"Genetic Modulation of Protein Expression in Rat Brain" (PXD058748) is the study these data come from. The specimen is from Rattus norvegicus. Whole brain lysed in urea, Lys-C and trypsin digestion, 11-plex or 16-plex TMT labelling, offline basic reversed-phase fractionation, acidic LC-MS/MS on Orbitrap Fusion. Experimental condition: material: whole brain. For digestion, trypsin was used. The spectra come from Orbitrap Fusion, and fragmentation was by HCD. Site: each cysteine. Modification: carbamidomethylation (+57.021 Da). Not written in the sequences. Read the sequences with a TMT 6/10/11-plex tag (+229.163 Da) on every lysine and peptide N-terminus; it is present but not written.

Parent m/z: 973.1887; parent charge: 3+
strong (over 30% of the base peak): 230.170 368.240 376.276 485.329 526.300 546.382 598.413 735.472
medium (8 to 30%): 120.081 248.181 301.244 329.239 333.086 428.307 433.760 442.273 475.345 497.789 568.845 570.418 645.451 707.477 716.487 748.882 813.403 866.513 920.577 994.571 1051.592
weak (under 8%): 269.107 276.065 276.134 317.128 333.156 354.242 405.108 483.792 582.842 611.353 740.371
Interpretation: VVGIHMQGIGCDEMLQGFAVAVK (confidence 99%)
PTMs: only the fixed ones
Formula: C123[13C]8H215N31[15N]2O35S3
Error: +0.4 ppm
Backbone bonds with an ion: 18 of 22
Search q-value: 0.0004
Protein match: Glutathione reductase (Gsr, P70619)
Organism: Rattus norvegicus
Residues whose order the peaks leave open: C11-D12, M14-Q16, G17-F18
Peak annotations: immonium F = 120.081; whole tag = 230.170; internal HM = 269.107; internal CD = 276.065; internal GFA = 276.134; a1 = 301.244; internal MQG = 317.128; b1 = 329.239; internal GCD = 333.086; internal QGF = 333.156; b5²⁺ = 368.240; y1 = 376.276; internal CDE = 405.108; b2 = 428.307; b6²⁺ = 433.760; y2 = 475.345; b3 = 485.329; b7²⁺ = 497.789; b8²⁺ = 526.300; y3 = 546.382; a4 = 570.418; b9²⁺ = 582.842; b4 = 598.413; b10²⁺ = 611.353; y4 = 645.451; a5 = 707.477; y5 = 716.487; b5 = 735.472; b12-NH3²⁺ = 740.371; b12²⁺ = 748.882; b13²⁺ = 813.403; b6 = 866.513; y7 = 920.577; b7 = 994.571; b8 = 1051.592